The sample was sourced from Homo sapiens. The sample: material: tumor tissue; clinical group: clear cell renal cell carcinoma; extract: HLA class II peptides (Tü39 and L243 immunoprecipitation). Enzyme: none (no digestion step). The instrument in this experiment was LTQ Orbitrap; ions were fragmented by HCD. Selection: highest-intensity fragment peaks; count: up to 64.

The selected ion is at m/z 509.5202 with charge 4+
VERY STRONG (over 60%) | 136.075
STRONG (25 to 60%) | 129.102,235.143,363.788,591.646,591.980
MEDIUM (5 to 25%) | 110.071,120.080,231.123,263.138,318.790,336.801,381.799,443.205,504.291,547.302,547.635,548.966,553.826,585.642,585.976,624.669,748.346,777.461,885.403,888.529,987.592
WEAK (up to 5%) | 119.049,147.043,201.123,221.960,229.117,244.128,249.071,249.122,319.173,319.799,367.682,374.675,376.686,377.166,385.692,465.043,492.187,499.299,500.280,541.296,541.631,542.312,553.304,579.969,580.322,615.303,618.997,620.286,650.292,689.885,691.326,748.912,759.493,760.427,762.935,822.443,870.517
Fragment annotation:
y2 +DD: 249.071
y3 +K: 377.166
y4 +D: 492.187
y5 +K: 620.286
y6 +A: 691.326
y7 +G: 748.346
y7++: 374.675
y8 +H: 885.403
y8++: 443.205
y13++: 748.912
y14++ +F: 822.443
y15+++ +E: 591.646
y16+++ +V: 624.669
b2 +YV: 263.138
a2: 235.143
internal VE-CO: 201.123
internal VE: 229.117
internal KD: 244.128
internal FT: 249.122
imm(H): 110.071
imm(F): 120.080
imm(Y): 136.075
y15+++ M+1: 591.980
Top candidate: YVEFTRILKHGAKDKDD
Posterior probability: 99%
Calculated mass: 2034.0534 Da
Explained intensity: 55%
Cleavages seen: 11 of 16
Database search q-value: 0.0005
Taxon: Homo sapiens
Neutral mass: 2034.052 Da
Order taken from the database: T5-K9